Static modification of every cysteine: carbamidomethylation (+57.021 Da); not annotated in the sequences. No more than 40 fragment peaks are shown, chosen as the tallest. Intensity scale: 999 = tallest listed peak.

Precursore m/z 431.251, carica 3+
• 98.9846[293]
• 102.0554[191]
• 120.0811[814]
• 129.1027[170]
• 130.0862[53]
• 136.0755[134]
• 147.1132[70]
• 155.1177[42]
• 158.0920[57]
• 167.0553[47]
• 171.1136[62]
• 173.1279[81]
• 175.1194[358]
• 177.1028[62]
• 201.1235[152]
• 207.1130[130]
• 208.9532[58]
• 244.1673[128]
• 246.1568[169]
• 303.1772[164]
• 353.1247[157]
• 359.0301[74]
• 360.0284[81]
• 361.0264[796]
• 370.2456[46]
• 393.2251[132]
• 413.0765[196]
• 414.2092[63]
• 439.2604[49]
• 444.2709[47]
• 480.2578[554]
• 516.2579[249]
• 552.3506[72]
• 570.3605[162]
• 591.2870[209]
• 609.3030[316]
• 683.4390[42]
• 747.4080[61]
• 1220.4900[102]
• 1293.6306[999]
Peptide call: KQLLSLESFAR, near certain
Formula: C58H98N16O17
Backbone bonds with an ion: 7 of 10
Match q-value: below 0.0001
From protein: DNA-directed RNA polymerases I, II, and III subunit RPABC1 (BJF96_g3503, A0A2J8C8N7)
Location: 137-147
Organism: Verticillium dahliae
Precursor neutral mass: 1290.731 Da
What each peak is: 102.0554 Imm-E, 120.0811 b2-H2O^2+, 158.0920 y1-NH3, 175.1194 y1, 246.1568 y2, 370.2456 b3, 393.2251 y3, 480.2578 y4, 552.3506 b5-H2O, 570.3605 b5, 591.2870 y5-H2O, 609.3030 y5

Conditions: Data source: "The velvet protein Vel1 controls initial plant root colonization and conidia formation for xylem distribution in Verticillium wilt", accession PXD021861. Taxonomy: Verticillium dahliae JR2. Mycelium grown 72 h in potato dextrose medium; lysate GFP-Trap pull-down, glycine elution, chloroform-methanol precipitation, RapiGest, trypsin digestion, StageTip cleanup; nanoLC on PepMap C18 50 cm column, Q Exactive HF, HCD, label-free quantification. Recorded for this sample: strain: JR2; material: mycelium; medium: potato dextrose medium; time: 72 h growth; extract: GFP-Trap affinity pull-down. Digest: trypsin. Spectra from Q Exactive HF. Charge deconvolution was applied to those fragments whose charge was readable.